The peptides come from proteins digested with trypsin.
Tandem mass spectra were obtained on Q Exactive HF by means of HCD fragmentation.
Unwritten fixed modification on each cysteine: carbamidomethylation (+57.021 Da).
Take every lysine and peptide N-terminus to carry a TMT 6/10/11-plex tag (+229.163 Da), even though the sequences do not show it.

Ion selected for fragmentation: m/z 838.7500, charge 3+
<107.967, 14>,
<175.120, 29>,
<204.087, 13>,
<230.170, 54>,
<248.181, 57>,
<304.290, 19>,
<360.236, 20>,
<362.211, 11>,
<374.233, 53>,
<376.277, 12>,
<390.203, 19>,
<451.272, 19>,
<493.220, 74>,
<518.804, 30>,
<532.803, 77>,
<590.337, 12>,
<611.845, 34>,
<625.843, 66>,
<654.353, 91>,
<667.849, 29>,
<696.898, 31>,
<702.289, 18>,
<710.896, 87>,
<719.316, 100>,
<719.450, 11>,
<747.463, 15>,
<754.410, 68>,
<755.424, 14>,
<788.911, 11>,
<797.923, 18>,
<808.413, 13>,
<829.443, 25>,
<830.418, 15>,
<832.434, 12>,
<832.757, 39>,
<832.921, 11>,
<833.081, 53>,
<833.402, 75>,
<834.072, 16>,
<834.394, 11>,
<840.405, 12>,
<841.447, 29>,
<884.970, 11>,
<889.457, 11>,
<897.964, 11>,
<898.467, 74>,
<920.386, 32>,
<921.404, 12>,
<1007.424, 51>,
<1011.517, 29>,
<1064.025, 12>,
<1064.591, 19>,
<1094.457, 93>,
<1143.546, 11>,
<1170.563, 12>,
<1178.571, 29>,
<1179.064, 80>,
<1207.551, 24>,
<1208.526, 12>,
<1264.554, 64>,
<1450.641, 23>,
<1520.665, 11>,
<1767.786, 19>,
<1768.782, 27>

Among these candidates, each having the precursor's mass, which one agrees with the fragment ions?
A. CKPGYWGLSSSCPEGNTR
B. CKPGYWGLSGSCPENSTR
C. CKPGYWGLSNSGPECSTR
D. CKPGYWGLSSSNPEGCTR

It's D: CKPGYWGLSSSNPEGCTR. The b and y ion matches total 21 for A, 18 for B, 18 for C and 25 for D.

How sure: secure
Ion assignments: 175.12 = y1, 230.17 = whole tag, 362.21 = a1, 374.23 = b2 2+, 390.20 = b1, 451.27 = b4 2+, 493.22 = y4, 532.80 = b5 2+, 625.84 = b6 2+, 654.35 = b7 2+, 702.29 = y6-NH3, 710.90 = b8 2+, 719.32 = y6, 747.46 = b2, 754.41 = b9 2+, 788.91 = b10-H2O 2+, 797.92 = b10 2+, 832.43 = b11-H2O 2+, 832.76 = p-H2O 3+, 832.92 = b11-NH3 2+, 833.08 = p-NH3 3+, 841.45 = b11 2+, 889.46 = b12-H2O 2+, 898.47 = b12 2+, 920.39 = y8, 1007.42 = y9, 1011.52 = b14 2+, 1064.59 = b5, 1094.46 = y10, 1170.56 = b17 2+, 1207.55 = y11, 1264.55 = y12, 1450.64 = y13, 1767.79 = y16, 1768.78 = y16 isotope